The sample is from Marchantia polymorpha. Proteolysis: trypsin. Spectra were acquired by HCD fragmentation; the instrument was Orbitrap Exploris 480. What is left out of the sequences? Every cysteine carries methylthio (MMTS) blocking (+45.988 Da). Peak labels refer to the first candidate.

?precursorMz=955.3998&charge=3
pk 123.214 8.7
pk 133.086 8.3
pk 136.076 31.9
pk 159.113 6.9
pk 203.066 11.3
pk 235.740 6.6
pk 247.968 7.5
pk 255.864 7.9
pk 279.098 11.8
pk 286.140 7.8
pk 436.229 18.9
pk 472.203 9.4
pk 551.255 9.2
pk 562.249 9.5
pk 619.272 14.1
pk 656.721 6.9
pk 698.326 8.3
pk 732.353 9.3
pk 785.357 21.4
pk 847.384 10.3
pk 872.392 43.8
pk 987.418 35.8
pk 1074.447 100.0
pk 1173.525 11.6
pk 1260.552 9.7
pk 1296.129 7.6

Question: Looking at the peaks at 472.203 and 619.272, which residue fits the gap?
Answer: A gap of 147.069 fits phenylalanine (F), residue mass 147.068.

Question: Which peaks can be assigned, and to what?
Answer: 436.229 y3+, 551.255 y4+, 698.326 y5+, 785.357 y6+, 872.392 y7+, 987.418 y8+, 1074.447 y9+, 1173.525 y10+, 1260.552 y11+, 286.140 b3+, 472.203 b5+, 619.272 b6+, 732.353 b7+, 847.384 b8+, 203.066 int(DS), 279.098 int(DY), 136.076 imm. Y

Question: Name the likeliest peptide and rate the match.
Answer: VADADFLDYDSNYDSVSN[Deamidated]SSFDFNR
Match probability: 99%